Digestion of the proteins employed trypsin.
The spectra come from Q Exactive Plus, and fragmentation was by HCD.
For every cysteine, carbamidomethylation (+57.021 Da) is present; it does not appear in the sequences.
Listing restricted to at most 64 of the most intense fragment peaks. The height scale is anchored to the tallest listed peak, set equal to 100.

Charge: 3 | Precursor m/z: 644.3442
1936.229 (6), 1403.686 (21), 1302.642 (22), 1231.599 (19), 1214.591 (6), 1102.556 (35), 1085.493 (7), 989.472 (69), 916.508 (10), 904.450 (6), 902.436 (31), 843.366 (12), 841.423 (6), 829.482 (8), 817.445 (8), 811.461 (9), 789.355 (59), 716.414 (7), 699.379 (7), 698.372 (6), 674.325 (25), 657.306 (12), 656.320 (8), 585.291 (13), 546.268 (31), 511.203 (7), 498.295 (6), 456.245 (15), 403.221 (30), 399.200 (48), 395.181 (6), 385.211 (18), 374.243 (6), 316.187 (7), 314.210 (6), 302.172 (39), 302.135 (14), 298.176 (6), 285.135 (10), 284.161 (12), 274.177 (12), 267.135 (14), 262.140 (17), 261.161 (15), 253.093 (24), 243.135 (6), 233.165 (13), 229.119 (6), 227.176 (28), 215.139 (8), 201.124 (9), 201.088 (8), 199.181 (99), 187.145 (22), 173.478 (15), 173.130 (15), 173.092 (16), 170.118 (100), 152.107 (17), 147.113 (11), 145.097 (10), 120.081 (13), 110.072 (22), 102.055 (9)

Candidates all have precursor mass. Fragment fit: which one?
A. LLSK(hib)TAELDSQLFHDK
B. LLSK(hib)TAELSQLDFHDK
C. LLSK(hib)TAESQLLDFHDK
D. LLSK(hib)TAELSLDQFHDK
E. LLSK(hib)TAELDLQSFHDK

D

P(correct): 90%
Peak assignments: y1+ 147.11; y2+ 262.14; y3+ 399.20; y4+ 546.27; y5+ 674.33; y6+ 789.36; y6++ 395.18; y7+ 902.44; y8+ 989.47; y9+ 1102.56; y10+ 1231.60; y11+ 1302.64; y12+ 1403.69; b2+ 227.18; b3+ 314.21; y5-H2O+ 656.32; y5-NH3+ 657.31; b7-H2O+ 811.46; a2+ 199.18; int. TA-CO 145.10; int. TA 173.09; int. LS-CO 173.13; int. AE 201.09; int. LS 201.12; int. EL-CO 215.14; int. LD 229.12; int. EL 243.14; int. HD 253.09; int. SK(hib)-CO 274.18; int. SK(hib)-H2O 284.16; int. FH 285.14; int. K(hib)T-H2O 298.18; int. TAE 302.14; int. SK(hib) 302.17; int. K(hib)T 316.19; int. SK(hib)T-H2O 385.21; int. SK(hib)T 403.22; immonium E 102.06; immonium H 110.07; immonium F 120.08